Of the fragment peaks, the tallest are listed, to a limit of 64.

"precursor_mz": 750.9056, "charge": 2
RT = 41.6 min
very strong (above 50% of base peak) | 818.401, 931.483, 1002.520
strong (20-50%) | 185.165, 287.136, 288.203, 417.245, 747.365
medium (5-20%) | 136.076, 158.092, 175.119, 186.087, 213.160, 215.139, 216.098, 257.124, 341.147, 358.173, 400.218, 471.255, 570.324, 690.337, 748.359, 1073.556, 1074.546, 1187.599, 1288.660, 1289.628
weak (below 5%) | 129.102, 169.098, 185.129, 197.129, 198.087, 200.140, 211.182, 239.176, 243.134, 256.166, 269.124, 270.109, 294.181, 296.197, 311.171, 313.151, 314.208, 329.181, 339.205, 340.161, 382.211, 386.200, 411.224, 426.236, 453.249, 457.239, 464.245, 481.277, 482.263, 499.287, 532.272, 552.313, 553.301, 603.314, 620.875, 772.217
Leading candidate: VLTNAAIAGSADELR (near certain)
Modified residues: none; Formula: C63H109N19O23; Calculated monoisotopic mass: 1499.7944 Da; Precursor error: +1.5 ppm; Share of listed intensity explained: 87%; Cleavages seen: 13 of 14; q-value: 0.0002; Protein match: DNA-directed RNA polymerase subunit beta' (rpoC, S5ZS96); Observed mass: 1499.797 Da; Residues whose order the peaks leave open: V1-L2
Marked peaks: 818.401 -> y8 | 1002.520 -> y10 | 931.483 -> y9 | 747.365 -> y7 | 185.165 -> a2 | 417.245 -> y3 | 288.203 -> y2 | 287.136 -> internal TNA | 213.160 -> b2 | 1187.599 -> y12 | 175.119 -> y1 | 1288.660 -> y13 | 216.098 -> internal TN | 1073.556 -> y11 | 358.173 -> internal TNAA | 400.218 -> y3-NH3 | 257.124 -> internal NAA | 690.337 -> y6 | 186.087 -> internal NA | 215.139 -> internal LT | 158.092 -> y1-NH3 | 570.324 -> b6 | 499.287 -> b5 | 552.313 -> b6-H2O | 482.263 -> b5-NH3 | 296.197 -> b3-H2O | 603.314 -> y5 | 329.181 -> internal LTN | 243.134 -> internal EL | 198.087 -> internal TN-H2O | 457.239 -> y9-H2O++ | 411.224 -> b4-NH3 | 481.277 -> b5-H2O | 314.208 -> b3 | 256.166 -> internal AAI | 553.301 -> b6-NH3 | 197.129 -> internal LT-H2O | 269.124 -> internal TNA-H2O | 532.272 -> y4 | 311.171 -> internal LTN-H2O | 185.129 -> internal AI

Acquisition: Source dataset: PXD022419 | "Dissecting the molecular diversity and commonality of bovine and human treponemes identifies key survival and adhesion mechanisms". Experimental condition: organism: Treponema pedis; material: cell pellet. The proteins underwent trypsin digestion. The measurements were made on Q Exactive.